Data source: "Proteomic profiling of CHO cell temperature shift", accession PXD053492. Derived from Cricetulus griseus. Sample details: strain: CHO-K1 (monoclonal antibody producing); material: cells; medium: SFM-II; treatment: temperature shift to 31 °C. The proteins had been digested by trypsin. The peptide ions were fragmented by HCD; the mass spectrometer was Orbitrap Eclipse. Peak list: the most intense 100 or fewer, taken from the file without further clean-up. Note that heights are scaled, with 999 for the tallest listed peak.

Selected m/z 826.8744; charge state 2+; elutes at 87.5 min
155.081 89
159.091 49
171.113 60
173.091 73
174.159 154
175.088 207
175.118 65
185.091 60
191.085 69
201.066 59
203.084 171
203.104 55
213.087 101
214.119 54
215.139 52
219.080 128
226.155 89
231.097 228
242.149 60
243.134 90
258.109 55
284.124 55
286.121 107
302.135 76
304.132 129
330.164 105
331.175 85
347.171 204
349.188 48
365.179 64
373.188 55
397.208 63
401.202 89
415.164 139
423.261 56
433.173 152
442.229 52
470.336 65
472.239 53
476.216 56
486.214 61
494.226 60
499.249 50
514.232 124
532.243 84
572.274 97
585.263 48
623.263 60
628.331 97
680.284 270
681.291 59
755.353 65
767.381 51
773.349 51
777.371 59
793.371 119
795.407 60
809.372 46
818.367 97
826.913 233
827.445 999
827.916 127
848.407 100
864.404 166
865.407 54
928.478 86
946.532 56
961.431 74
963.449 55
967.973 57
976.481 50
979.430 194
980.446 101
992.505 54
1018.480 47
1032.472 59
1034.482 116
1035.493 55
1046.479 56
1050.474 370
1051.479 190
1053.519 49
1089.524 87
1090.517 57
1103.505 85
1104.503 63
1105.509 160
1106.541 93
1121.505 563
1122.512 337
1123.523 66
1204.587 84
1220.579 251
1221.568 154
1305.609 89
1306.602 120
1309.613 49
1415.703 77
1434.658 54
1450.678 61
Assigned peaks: y2 +W[+31.9898]K 365.179, y3 +E 494.226, y4 +E 623.263, y5 +G 680.284, y6 +L 793.371, y7 +A 864.404, y8 +D 979.430, y9 +A 1050.474, y10 +A 1121.505, y11 +V 1220.579, y13 +TE 1450.678, b2 +MA 203.084, b3 +T 304.132, b4 +E 433.173, b5 +V 532.243, y2-H2O 347.171, y3-H2O 476.216, y8-H2O 961.431, y9-H2O 1032.472, y10-H2O 1103.505, b3-H2O 286.121, b4-H2O 415.164, b5-H2O 514.232, b6-H2O 585.263, a2 175.088, precursor-NH3++ 818.367, int. AT-H2O 155.081, int. VA 171.113, int. AT 173.091, int. TE-H2O 213.087, int. TE 231.097, int. VAA 242.149, int. AAD 258.109, int. ATE-H2O 284.124, int. ATE 302.135, int. TEV 330.164, int. ATEV 401.202, Imm-W 159.091, y5 isotope 681.291, y7 isotope 865.407, y9 isotope 1051.479, y10-H2O isotope 1104.503, y10 isotope 1122.512, y10 2nd isotope 1123.523
Assignment: MATEVAADALGEEW[+31.9898]K
ID confidence: fairly confident, 90%
Runners-up: -
PTMs: dioxidation on W14 | Intensity explained: 52% | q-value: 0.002 | Stretches of unproven order: M1-A2, W14-K15